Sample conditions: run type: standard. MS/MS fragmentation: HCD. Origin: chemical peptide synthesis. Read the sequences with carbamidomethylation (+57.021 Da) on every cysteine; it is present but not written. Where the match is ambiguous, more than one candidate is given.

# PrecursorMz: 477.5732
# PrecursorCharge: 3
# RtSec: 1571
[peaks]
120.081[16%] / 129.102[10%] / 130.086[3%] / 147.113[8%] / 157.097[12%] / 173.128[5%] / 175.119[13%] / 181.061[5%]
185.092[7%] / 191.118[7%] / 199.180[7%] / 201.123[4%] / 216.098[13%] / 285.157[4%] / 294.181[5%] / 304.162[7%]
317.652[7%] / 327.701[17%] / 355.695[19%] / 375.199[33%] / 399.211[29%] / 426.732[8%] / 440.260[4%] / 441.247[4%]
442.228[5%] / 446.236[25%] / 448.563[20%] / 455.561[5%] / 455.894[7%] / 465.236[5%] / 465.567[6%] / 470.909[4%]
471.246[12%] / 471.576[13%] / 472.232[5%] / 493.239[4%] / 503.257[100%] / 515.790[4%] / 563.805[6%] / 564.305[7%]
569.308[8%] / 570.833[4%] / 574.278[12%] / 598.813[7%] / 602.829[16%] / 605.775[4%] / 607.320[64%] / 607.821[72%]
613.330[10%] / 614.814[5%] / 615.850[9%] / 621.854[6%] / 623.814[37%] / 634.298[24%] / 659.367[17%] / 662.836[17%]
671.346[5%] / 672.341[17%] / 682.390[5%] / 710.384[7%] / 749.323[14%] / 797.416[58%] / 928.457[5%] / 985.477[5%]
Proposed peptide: SPVRELDMGAAER (near certain, 99%)
PTMs: none
Elemental formula: C58H99N19O21S
Matched intensity: 51%
Measured neutral mass: 1429.698 Da
Stretches of unproven order: none
Assigned peaks: a2 157.097, y1 175.119, b2 185.092, b5^2 285.157, y2 304.162, y6^2 317.652, y3 375.199, b7^2 399.211, b4 440.260, y4 446.236, y12^3 448.563, b9^2 493.239, y5 503.257, b5 569.308, y10^2 574.278, y11-H2O^2 614.814, y11^2 623.814, y6 634.298, y12^2 672.341, b6 682.390, PVRELD internal 710.384, y7 749.323, b7 797.416, b8 928.457, b9 985.477